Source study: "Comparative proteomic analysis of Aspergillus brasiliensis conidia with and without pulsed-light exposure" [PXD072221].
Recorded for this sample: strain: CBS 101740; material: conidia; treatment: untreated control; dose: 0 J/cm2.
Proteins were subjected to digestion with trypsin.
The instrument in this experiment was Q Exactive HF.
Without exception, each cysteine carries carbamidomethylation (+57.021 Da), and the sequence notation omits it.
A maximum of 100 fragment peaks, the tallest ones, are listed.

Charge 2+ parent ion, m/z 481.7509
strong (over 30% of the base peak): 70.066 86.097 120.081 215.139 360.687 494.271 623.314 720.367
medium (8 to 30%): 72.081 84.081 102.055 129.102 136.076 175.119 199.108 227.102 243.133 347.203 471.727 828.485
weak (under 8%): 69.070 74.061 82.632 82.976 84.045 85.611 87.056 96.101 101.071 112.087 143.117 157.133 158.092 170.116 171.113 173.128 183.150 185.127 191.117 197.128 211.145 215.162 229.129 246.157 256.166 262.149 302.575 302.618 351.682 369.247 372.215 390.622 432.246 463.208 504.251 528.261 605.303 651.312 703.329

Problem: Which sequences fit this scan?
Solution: {"LEPEFTAR": 0.99}

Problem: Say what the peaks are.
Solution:
70.066: P immonium
74.061: T immonium
84.045: E-H2O immonium
86.097: L/I immonium
102.055: E immonium
112.087: R-NH3 immonium
120.081: F immonium
158.092: y1-NH3
175.119: y1
199.108: internal EP-CO
215.139: a2
227.102: internal EP
229.129: y2-NH3
243.133: b2
246.157: y2
347.203: y3
351.682: y6-H2O++
360.687: y6++
494.271: y4
605.303: y5-H2O
623.314: y5
720.367: y6